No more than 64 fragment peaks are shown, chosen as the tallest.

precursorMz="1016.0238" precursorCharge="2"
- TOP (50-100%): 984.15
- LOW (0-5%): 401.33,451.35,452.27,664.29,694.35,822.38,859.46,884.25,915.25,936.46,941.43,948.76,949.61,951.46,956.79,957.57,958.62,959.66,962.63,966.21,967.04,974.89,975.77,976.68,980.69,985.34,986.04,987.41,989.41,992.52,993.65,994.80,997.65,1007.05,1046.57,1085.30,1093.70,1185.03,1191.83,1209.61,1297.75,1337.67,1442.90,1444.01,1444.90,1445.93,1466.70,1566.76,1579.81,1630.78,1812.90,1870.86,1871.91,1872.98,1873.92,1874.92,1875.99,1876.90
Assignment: [TMTpro]-M[Oxidation]LEQYSSNLEDLIR 90%
Mods: a TMTpro tag on the N-terminus and oxidation on M1 | Elemental formula: C81[13C]7H144N20[15N]2O30S | Theoretical neutral mass: 2030.0315 Da | Share of listed intensity explained: 5% | Bond coverage: 2 of 13 | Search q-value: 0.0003 | Residues the ladder does not order: M1-Y5, S6-D11, L12-R14
Annotated peaks: {"401.33": "y3", "957.57": "a5", "1046.57": "y9", "1630.78": "b11"}

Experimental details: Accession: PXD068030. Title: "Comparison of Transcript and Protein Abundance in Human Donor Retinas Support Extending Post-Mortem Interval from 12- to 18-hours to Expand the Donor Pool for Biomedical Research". Sampled organism(s): Homo sapiens. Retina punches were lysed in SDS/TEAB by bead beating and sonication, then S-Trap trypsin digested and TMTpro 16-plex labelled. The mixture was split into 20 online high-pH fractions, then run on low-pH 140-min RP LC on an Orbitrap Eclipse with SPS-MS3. Sample conditions: material: retina (macular punch inferior to fovea); mixed in multiplex: post-mortem interval 12 h and 18 h, 7 donors; fraction: high pH fraction 23% acetonitrile. The protein sample was treated with trypsin for digestion. The spectra come from Orbitrap Eclipse, and fragmentation was by CID. Fragment tolerance: 0.5 m/z.